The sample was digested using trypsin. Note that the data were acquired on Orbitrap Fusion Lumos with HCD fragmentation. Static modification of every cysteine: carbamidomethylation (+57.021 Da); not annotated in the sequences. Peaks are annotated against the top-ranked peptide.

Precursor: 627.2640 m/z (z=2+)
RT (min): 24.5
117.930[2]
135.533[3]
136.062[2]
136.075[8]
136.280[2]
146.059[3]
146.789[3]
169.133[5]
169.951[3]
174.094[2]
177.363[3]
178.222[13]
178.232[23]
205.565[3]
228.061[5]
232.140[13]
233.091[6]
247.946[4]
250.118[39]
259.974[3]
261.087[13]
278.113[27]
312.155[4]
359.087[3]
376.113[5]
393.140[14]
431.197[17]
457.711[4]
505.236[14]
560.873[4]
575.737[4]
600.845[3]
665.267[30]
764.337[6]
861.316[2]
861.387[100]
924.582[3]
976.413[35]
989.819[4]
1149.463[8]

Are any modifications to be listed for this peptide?
No, there is none to report.

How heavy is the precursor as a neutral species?
The neutral mass is 1252.513 Da, from (m/z − 1.00728) × 2.

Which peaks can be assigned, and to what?
136.08 -> immonium Y, 232.14 -> y2, 250.12 -> a2, 261.09 -> b2-NH3, 278.11 -> b2, 312.16 -> int. DPV, 376.11 -> b3-NH3, 393.14 -> b3, 431.20 -> y8++, 505.24 -> y5, 665.27 -> y6, 764.34 -> y7, 861.39 -> y8, 976.41 -> y9

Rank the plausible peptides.
NYDPVCGTDGR
Match confidence: very strong, 99%
Other contenders: none

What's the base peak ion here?
The ion y8 gives the peak at m/z 861.387; it corresponds to the last 8 residues (PVCGTDGR), charge 1+.